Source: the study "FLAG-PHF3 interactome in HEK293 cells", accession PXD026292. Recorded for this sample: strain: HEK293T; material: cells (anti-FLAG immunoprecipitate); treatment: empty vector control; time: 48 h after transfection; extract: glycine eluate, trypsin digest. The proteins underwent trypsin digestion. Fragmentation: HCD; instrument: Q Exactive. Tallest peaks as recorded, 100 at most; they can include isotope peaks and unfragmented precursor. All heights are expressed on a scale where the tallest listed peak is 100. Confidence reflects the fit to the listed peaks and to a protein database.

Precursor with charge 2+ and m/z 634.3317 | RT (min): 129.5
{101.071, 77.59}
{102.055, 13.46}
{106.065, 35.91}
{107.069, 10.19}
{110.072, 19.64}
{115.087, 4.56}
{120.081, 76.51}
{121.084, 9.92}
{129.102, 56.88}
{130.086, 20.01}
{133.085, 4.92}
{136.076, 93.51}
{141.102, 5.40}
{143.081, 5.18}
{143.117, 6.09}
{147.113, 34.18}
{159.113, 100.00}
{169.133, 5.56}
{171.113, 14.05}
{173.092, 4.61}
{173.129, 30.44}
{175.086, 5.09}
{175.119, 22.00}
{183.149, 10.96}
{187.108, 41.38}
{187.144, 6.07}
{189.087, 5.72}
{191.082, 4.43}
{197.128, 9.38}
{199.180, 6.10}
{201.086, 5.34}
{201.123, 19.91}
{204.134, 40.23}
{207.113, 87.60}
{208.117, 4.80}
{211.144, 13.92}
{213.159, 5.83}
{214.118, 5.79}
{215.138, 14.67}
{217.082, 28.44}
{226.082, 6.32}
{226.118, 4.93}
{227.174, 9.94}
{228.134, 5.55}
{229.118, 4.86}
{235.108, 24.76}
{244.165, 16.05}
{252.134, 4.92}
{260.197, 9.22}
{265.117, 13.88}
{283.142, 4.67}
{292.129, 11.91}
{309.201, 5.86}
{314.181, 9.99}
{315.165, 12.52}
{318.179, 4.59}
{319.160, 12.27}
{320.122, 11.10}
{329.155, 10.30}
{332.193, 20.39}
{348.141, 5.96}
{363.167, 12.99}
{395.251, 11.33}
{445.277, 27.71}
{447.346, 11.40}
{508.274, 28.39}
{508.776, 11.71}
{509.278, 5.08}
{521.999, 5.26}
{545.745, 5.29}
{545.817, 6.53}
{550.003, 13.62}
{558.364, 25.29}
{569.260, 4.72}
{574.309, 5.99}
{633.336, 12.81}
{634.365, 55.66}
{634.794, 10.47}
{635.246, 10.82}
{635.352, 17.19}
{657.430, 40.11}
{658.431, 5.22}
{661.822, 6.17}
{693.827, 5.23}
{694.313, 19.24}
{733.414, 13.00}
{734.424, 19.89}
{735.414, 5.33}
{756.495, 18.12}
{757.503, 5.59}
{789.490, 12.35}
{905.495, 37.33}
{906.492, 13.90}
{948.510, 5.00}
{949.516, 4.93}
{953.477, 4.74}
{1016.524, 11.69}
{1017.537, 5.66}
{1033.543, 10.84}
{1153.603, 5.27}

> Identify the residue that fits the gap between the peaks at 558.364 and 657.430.
The gap equals 99.066 and corresponds to valine (V), which has a residue mass of 99.068.

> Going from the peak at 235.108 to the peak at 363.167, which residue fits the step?
That is a gap of 128.059, so it matches glutamine (Q) (residue mass 128.059).

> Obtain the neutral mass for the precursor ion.
The calculation (m/z − 1.00728) × 2 returns 1266.649 Da.

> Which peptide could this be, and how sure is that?
  AYQC(+45.99)VVLLQGK, high, 99%

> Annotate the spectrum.
imm Q (101.071); y1-H2O (129.102); y1-NH3 (130.086); imm Y (136.076); y1 (147.113); y2-NH3 (187.108); y2 (204.134); a2 (207.113); a2 isotope (208.117); b2 (235.108); y3-H2O (314.181); y3-NH3 (315.165); y3 (332.193); internal C(+45.99)VV (348.141); b3 (363.167); y4 (445.277); y5 (558.364); y6 (657.430); y6 isotope (658.431); y7 (756.495); y7 isotope (757.503); y8 (905.495); y8 isotope (906.492); y9-NH3 (1016.524)

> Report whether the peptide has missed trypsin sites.
Missed sites: 0.

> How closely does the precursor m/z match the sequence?
Error in ppm: +1.9 (calculated m/z 634.3305).